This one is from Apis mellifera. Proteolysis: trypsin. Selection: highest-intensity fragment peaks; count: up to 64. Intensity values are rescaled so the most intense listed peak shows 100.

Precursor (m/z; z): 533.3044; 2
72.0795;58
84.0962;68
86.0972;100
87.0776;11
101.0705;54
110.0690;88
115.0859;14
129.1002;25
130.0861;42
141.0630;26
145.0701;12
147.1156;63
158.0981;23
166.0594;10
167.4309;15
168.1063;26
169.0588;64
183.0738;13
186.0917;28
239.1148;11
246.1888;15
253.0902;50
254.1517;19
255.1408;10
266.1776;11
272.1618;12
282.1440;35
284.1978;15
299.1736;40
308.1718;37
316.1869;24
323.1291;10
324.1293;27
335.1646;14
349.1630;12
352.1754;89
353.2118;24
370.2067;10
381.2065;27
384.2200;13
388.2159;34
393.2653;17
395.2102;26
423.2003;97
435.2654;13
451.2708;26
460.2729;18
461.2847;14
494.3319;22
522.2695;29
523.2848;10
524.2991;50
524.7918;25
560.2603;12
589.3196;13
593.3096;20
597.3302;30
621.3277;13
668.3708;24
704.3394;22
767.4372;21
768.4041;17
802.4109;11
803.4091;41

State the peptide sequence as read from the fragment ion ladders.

At charge 2+, a precursor m/z of 533.3044 gives a neutral mass of 1064.594 Da.

Here is the y series, read from the C-terminus and starting from water plus a proton (19.018):
y1 147.1156: +128.0978 = K
y2 246.1888: +99.0732 = V
y4 460.2729: +214.0841 = tentatively D + V, order unknown
y5 597.3302: +137.0573 = H
y6 668.3708: +71.0406 = A
y7 767.4372: +99.0664 = V
Remaining mass between the last y ion and MH+: 298.16 = an unread stretch

b ladder, starting at 1.007 for a proton, read from the N-terminus:
b2 186.0917: +185.0844 = tentatively A + N, or G + Q, order unknown
b3 299.1736: +113.0819 = L/I

Together the steps give [185.0844]LVAH[214.0841]VK, with each open stretch written as its mass. I and L are not distinguished.

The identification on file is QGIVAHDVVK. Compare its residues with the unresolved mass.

185.0844: QG, 185.080 by calculation
214.0841: DV, 214.095 by calculation
Total: 1064.598 Da calculated, 1064.594 Da from the precursor.

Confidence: 99%
Assignments:
86.0972  L/I immonium
423.2003  int VAHD
352.1754  b7-H2O++
110.0690  H immonium
169.0588  b2-NH3
147.1156  y1
72.0795  V immonium
101.0705  a1
524.2991  precursor-H2O++
253.0902  int HD
130.0861  y1-NH3
803.4091  b8-NH3
299.1736  b3
308.1718  int VAH
282.1440  b3-NH3
597.3302  y5
186.0917  b2
381.2065  b4-NH3
324.1293  int AHD
451.2708  b5-H2O
129.1002  y1-H2O
524.7918  precursor-NH3++
668.3708  y6
158.0981  a2
704.3394  b7-NH3
767.4372  y7
460.2729  y4
284.1978  int IVA
246.1888  y2
384.2200  y7++
589.3196  b6-NH3
802.4109  b8-H2O